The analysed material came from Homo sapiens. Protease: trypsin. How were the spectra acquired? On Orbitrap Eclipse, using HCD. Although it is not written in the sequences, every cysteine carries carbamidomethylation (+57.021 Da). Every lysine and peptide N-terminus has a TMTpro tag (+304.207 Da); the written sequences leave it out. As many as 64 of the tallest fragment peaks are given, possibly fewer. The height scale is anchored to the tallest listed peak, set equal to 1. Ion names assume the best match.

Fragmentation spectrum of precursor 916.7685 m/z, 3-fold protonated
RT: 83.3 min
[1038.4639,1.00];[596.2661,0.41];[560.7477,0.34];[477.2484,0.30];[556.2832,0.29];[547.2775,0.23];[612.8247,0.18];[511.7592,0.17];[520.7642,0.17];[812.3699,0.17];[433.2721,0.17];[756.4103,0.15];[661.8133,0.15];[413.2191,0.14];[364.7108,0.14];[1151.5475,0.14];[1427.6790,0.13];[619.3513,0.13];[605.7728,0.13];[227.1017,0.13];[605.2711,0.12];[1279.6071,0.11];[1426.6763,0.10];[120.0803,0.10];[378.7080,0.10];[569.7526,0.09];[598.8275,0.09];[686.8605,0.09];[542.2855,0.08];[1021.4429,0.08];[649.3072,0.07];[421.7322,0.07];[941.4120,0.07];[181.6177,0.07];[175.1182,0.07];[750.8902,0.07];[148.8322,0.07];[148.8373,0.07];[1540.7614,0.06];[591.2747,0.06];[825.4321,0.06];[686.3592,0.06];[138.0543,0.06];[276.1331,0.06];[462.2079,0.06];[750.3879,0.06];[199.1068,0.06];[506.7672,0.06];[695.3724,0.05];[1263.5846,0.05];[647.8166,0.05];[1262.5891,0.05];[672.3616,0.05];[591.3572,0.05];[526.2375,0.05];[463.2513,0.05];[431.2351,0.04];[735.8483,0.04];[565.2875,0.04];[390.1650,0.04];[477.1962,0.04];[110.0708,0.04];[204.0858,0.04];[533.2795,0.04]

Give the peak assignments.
{"175.1182": "y1", "431.2351": "y4", "649.3072": "y6", "812.3699": "y7", "941.4120": "y8", "1038.4639": "y9", "1151.5475": "y10", "1279.6071": "y11", "1426.6763": "y12", "433.2721": "b1", "619.3513": "b2", "756.4103": "b3", "378.7080": "b3 2+", "462.2079": "b4 2+", "526.2375": "b5 2+", "569.7526": "b6 2+", "605.2711": "b7 2+", "661.8133": "b8 2+", "1021.4429": "y9-NH3", "1262.5891": "y11-NH3", "825.4321": "b4-H3PO4", "413.2191": "b4-H3PO4 2+", "477.2484": "b5-H3PO4 2+", "520.7642": "b6-H3PO4 2+", "560.7477": "b6-H2O 2+", "556.2832": "b7-H3PO4 2+", "596.2661": "b7-H2O 2+", "612.8247": "b8-H3PO4 2+", "686.3592": "b9-H3PO4 2+", "750.3879": "b10-H3PO4 2+", "591.3572": "a2", "199.1068": "PE-CO internal", "227.1017": "PE internal", "276.1331": "FQ internal", "390.1650": "PEY internal", "477.1962": "PEYS internal", "110.0708": "Imm-H", "120.0803": "Imm-F", "605.7728": "b7 2+ 13C", "686.8605": "b9-H3PO4 2+ 13C", "750.8902": "b10-H3PO4 2+ 13C", "1263.5846": "y11-NH3 13C", "1427.6790": "y12 13C"}

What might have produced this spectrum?
#1 QWHS(ph)QSALFQIPEYSMGQAR	very high

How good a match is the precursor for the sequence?
Computed m/z 916.7690, giving -0.5 ppm error.

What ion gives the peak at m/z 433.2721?
m/z 433.2721 represents b1, namely the first residue (Q), charge 1+.

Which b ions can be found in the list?
b1, b2, b3, b4, b5, b6, b7 and b8.